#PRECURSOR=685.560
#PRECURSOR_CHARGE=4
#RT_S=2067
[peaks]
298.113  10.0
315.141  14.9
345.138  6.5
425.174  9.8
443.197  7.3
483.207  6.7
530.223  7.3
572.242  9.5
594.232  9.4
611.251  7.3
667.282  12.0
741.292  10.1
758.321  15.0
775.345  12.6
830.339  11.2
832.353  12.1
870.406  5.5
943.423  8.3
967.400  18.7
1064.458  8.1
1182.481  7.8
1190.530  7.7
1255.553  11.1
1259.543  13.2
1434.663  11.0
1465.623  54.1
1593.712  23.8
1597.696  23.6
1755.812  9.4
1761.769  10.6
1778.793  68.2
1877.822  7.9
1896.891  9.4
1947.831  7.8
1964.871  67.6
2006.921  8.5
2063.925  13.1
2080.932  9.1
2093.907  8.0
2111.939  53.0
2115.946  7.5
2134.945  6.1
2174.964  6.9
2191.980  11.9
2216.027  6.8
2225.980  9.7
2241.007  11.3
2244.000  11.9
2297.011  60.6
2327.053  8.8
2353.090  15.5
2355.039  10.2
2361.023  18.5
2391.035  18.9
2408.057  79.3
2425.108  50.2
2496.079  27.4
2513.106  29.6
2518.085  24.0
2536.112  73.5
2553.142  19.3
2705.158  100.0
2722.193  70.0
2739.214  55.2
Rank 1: WQQGQFWGQKPWSQHYHQGYY
Confidence: 0.99
PTMs: none
Chemical formula: C131H163N35O32
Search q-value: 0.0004
Species: Homo sapiens
Precursor neutral mass: 2738.211 Da
Order taken from the database: G4-Q5, G8-Q9, P11-W12, S13-Q14, Q18-G19
Peaks accounted for: y2 (345.138); y4 (530.223); y5 (667.282); y6 (830.339); y7 (967.400); y9 (1182.481); y11 (1465.623); y12 (1593.712); y14 (1778.793); y15 (1964.871); y16 (2111.939); y18 (2297.011); y19 (2425.108); y20 (2553.142); b2 (315.141); b3 (443.197); b6 (775.345); y14-NH3 (1761.769); y15-NH3 (1947.831); y16-H2O (2093.907); y19-NH3 (2408.057); y20-NH3 (2536.112); b2-NH3 (298.113); b4-NH3 (483.207); b5-NH3 (611.251); b6-NH3 (758.321); b7-H2O (943.423); b14-NH3 (1755.812); b17-H2O (2191.980); prec (2739.214)

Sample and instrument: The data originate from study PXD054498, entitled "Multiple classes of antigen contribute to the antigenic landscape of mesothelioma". Biological source: Homo sapiens. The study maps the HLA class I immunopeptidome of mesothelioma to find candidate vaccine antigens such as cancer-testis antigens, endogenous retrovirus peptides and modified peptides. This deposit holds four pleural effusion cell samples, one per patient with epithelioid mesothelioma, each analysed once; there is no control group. Sample details: material: pleural effusion cells; clinical group: epithelioid malignant pleural mesothelioma; extract: HLA class I peptides (W6/32 immunoprecipitation). Note that the peptides were measured with no protease digestion. Mass spectrometer: Bruker Daltonics timsTOF series.